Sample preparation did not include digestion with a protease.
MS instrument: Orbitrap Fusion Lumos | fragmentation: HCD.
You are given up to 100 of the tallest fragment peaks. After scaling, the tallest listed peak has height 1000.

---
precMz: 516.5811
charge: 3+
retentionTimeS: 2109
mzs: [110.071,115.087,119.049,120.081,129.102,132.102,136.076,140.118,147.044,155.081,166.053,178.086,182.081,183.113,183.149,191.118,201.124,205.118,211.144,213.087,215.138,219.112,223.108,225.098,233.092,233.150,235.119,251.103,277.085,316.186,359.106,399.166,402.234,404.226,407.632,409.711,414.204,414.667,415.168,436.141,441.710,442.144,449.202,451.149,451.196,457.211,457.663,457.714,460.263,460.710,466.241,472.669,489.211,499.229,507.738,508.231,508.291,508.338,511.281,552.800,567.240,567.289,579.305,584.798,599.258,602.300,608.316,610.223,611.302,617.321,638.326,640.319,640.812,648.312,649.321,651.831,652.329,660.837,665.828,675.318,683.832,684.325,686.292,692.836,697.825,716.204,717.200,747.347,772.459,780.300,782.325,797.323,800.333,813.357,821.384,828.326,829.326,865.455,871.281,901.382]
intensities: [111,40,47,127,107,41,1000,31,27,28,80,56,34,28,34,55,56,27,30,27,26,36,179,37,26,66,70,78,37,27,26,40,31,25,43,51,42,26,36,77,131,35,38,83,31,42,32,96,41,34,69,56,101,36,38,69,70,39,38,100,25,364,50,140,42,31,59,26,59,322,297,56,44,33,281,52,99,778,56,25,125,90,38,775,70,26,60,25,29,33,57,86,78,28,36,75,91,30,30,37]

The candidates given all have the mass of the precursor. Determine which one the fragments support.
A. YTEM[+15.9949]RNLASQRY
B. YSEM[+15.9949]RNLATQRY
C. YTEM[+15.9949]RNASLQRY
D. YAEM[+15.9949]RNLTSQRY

B (YSEM[+15.9949]RNLATQRY).

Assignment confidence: 0.99
Fragment annotation: {"182.081": "y1", "466.241": "y3", "567.289": "y4", "638.326": "y5", "865.455": "y7", "511.281": "y8²⁺", "584.798": "y9²⁺", "649.321": "y10²⁺", "692.836": "y11²⁺", "251.103": "b2", "797.323": "b6", "399.166": "b6²⁺", "683.832": "b11²⁺", "552.800": "y9-CH4SO²⁺", "617.321": "y10-CH4SO²⁺", "640.319": "y10-H2O²⁺", "640.812": "y10-NH3²⁺", "660.837": "y11-CH4SO²⁺", "684.325": "y11-NH3²⁺", "233.092": "b2-H2O", "780.300": "b6-NH3", "675.318": "b11-NH3²⁺", "223.108": "a2", "277.085": "int. EM[+15.9949]", "136.076": "immonium Y"}